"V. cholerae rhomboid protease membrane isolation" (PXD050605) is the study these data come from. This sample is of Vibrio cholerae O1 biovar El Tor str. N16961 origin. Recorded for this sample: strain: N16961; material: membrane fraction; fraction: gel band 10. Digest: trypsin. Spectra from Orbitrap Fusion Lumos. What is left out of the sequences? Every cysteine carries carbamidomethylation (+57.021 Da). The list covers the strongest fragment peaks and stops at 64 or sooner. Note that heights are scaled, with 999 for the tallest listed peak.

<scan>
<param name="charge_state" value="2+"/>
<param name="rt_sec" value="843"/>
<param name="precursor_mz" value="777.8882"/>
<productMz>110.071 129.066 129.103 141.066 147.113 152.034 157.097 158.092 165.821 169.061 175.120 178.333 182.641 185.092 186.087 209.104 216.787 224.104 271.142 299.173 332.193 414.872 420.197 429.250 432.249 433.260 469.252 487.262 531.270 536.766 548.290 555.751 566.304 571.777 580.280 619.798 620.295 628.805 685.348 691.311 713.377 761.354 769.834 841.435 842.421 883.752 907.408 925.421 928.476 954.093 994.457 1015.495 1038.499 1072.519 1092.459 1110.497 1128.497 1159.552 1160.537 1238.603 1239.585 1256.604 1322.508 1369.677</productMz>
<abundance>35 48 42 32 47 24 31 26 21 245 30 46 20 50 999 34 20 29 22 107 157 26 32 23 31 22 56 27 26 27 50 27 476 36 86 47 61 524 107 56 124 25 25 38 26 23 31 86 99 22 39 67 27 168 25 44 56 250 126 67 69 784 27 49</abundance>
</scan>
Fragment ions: 175.120 is y1+, 566.304 is y4+, 713.377 is b6+, 842.421 is b7+, 158.092 is y1-NH3+, 548.290 is y4-H2O+
Peptide candidates: {"QMIRSPEFYLDR": 0.90}
Modified residues: none | Formula: C69H107N19O20S | Calculated monoisotopic mass: 1553.7660 Da | Matched intensity: 12% | Bonds covered: 4 of 11 | Precursor neutral mass: 1553.762 Da